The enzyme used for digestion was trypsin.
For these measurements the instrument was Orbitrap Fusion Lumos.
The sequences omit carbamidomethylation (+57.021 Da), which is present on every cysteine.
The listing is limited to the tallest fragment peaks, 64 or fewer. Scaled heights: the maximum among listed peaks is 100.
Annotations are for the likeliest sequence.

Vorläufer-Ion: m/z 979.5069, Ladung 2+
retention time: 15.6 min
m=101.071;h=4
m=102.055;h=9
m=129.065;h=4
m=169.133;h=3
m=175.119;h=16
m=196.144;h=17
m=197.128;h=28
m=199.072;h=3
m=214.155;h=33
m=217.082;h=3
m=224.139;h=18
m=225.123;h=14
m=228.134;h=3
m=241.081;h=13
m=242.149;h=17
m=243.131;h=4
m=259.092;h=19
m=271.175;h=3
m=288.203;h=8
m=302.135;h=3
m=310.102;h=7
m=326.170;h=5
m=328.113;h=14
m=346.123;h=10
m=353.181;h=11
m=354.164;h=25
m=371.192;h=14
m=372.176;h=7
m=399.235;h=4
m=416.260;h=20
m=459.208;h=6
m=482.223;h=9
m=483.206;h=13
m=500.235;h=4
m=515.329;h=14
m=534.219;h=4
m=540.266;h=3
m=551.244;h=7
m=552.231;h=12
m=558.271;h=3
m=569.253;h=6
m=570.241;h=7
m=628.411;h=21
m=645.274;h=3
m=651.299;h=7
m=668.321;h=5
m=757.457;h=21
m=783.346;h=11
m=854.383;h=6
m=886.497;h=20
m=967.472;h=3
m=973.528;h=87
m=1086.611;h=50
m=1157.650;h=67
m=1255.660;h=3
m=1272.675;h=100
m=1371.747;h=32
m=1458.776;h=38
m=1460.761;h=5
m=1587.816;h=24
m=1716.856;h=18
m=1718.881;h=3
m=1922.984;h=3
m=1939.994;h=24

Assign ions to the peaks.
175.12: y1 +R, 288.20: y2 +L, 416.26: y3 +Q, 515.33: y4 +V, 628.41: y5 +L, 757.46: y6 +E, 886.50: y7 +E, 973.53: y8 +S, 1086.61: y9 +L, 1157.65: y10 +A, 1272.68: y11 +D, 1371.75: y12 +V, 1458.78: y13 +S, 1587.82: y14 +E, 1716.86: y15 +E, 242.15: b2 +QL, 371.19: b3 +E, 500.24: b4 +E, 271.18: y2-NH3, 399.24: y3-NH3, 1255.66: y11-NH3, 224.14: b2-H2O, 225.12: b2-NH3, 353.18: b3-H2O, 354.16: b3-NH3, 482.22: b4-H2O, 483.21: b4-NH3, 569.25: b5-H2O, 570.24: b5-NH3, 668.32: b6-H2O, 783.35: b7-H2O, 854.38: b8-H2O, 967.47: b9-H2O, 101.07: a1, 214.16: a2, 199.07: int(ES-H2O), 217.08: int(ES), 228.13: int(VQ), 241.08: int(EE-H2O), 243.13: int(LE), 259.09: int(EE), 302.14: int(SVD), 328.11: int(EES-H2O), 346.12: int(EES), 372.18: int(LEE), 459.21: int(LEES), 102.06: immonium E

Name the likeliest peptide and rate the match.
1. QLEESVDALSEELVQLR | 0.99